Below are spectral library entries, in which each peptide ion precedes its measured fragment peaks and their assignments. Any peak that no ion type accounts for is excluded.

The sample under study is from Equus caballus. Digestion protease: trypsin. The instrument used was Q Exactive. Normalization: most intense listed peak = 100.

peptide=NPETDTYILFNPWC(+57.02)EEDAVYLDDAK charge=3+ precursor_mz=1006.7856
(133.043, 33) <C(cam) immonium>
(136.076, 91) <Y immonium>
(147.113, 50) <y1>
(159.092, 52) <W immonium>
(195.077, 39) <b2-NH3>
(212.103, 39) <b2>
(218.150, 73) <y2>
(256.144, 85) <PW-CO internal>
(262.119, 21) <FN internal>
(284.140, 93) <PW internal>
(333.177, 47) <y3>
(398.183, 21) <NPW internal>
(443.178, 40) <PETD internal>
(448.203, 60) <y4>
(561.288, 57) <y5>
(724.353, 100) <y6>
(803.320, 33) <b7-H2O>
(821.330, 56) <b7>
(934.412, 69) <b8>
(1009.477, 33) <y9>
(1267.562, 31) <y11>
(1427.601, 35) <y12>
Reliability: firm

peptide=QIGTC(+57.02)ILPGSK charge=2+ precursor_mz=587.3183
(130.086, 12) <y1-NH3>
(131.082, 9) <GT-CO internal>
(133.043, 7) <C(cam) immonium>
(141.066, 7) <GT-H2O internal>
(143.118, 6) <IG-CO internal>
(147.113, 15) <y1>
(155.082, 19) <PG internal>
(159.077, 7) <GT internal>
(171.113, 8) <IG internal>
(214.155, 42) <a2>
(224.140, 7) <b2-H2O>
(225.124, 8) <b2-NH3>
(234.145, 14) <y2>
(242.114, 11) <PGS internal>
(242.150, 8) <b2>
(268.166, 6) <LPG internal>
(291.166, 12) <y3>
(301.097, 8) <GTC(+57.02)-H2O internal>
(319.108, 8) <GTC(+57.02) internal>
(370.209, 11) <y4-H2O>
(382.209, 7) <b4-H2O>
(383.192, 8) <b4-NH3>
(388.219, 100) <y4>
(432.191, 6) <IGTC(+57.02) internal>
(483.294, 5) <y5-H2O>
(501.304, 17) <y5>
(542.239, 5) <b5-H2O>
(655.325, 8) <b6-H2O>
(768.405, 5) <b7-H2O>
(774.416, 5) <y7>
(932.489, 10) <y9>
Reliability: firm

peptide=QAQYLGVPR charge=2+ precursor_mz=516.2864
(136.076, 89) <Y immonium>
(158.092, 15) <y1-NH3>
(171.113, 26) <LG internal>
(172.108, 19) <a2>
(175.119, 42) <y1>
(182.093, 58) <b2-H2O>
(183.077, 27) <b2-NH3>
(200.103, 26) <b2>
(255.145, 51) <y2-NH3>
(270.181, 29) <LGV internal>
(272.172, 52) <y2>
(310.151, 20) <b3-H2O>
(311.135, 81) <b3-NH3>
(328.161, 9) <b3>
(334.177, 7) <YLG internal>
(428.262, 100) <y4>
(474.198, 9) <b4-NH3>
(541.346, 61) <y5>
(704.409, 53) <y6>
(815.444, 18) <y7-NH3>
(832.468, 32) <y7>
(903.505, 12) <y8>
Reliability: firm